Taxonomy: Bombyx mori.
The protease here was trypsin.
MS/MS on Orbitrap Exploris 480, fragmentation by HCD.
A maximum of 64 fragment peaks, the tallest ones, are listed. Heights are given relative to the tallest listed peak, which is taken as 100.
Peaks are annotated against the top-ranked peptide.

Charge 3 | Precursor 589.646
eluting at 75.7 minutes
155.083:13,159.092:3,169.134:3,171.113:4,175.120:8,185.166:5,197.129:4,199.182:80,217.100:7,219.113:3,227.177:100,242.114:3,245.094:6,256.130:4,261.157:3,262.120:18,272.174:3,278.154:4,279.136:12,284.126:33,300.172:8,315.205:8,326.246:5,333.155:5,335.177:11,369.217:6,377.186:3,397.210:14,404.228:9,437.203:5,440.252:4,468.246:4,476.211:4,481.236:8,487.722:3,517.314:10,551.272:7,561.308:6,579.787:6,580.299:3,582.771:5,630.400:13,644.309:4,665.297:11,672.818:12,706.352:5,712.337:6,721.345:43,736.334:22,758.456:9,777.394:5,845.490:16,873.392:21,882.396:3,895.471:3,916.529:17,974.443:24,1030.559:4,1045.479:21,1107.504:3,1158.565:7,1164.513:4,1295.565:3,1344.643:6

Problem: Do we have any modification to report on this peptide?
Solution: Modifications to report: none.

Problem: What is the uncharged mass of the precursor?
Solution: Neutral mass = 3 × (m/z − 1.00728) = 1765.916 Da.

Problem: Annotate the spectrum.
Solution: 155.083 is internal-PG, 169.134 is internal-VP-CO, 197.129 is internal-VP, 199.182 is a2+, 227.177 is b2+, 278.154 is y2+, 284.126 is internal-PGE, 326.246 is b3+, 333.155 is y6++, 335.177 is y3+, 397.210 is internal-PGEL, 437.203 is y8++, 468.246 is internal-PGELA, 481.236 is y14+++, 487.722 is y9++, 579.787 is y11++, 644.309 is y12++, 665.297 is y6+, 672.818 is y13++, 712.337 is y14-H2O++, 721.345 is y14++, 736.334 is y7+, 873.392 is y8+, 974.443 is y9+, 1045.479 is y10+, 1158.565 is y11+

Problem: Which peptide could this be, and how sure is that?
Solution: {"LLVPGELATHANSEGMK": "almost certain, 99%"}
Likely co-fragmented peptide: FNASQLITQR (2+, m/z 589.32): 175.120 is y1+, 262.120 is b2+, 404.228 is y3+, 517.314 is y4+, 630.400 is y5+, 758.456 is y6+, 845.490 is y7+, 916.529 is y8+